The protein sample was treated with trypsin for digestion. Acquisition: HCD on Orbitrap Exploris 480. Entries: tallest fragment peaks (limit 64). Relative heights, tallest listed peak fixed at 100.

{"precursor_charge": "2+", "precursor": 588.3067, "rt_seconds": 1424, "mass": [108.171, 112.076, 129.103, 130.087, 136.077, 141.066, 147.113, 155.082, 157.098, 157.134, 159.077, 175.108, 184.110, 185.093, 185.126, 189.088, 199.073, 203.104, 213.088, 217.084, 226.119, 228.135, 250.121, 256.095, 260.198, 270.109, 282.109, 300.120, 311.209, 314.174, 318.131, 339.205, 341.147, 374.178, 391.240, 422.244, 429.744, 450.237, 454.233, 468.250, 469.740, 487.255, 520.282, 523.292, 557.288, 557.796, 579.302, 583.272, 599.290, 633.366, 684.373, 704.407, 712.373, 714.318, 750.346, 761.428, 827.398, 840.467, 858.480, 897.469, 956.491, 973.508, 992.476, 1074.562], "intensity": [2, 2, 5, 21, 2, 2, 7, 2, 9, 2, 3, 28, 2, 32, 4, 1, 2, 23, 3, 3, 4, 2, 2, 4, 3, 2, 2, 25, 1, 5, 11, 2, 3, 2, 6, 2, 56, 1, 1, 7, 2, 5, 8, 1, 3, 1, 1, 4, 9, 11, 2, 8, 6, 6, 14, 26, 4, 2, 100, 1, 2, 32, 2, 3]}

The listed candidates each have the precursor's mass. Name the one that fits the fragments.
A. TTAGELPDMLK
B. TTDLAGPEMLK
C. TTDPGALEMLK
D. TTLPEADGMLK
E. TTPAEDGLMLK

Candidate C: TTDPGALEMLK. Matches among the b and y ions: 7 for A, 11 for B, 14 for C, 7 for D and 7 for E.

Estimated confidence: 99%
Interpreted peaks: y8 858.480; y8++ 429.744; y9 973.508; b2-H2O 185.093; a2 175.108; y7 761.428; b3-H2O 300.120; b2 203.104; y1-NH3 130.087; b3 318.131; y5 633.366; internal-PGALEM 599.290; y4 520.282; y6 704.407; internal-PGALE 468.250; y1 147.113; y3 391.240; y9++ 487.255; internal-ALE 314.174; y1-H2O 129.103; internal-PGA 226.119; internal-DPGA 341.147; internal-TD 217.084; y2 260.198; y10 1074.562; internal-DP 213.088; internal-PGAL 339.205; internal-DPG 270.109; internal-TD-H2O 199.073; internal-PG 155.082; y8-H2O 840.467; internal-LEM 374.178; p-H2O++ 579.302; internal-TD-CO 189.088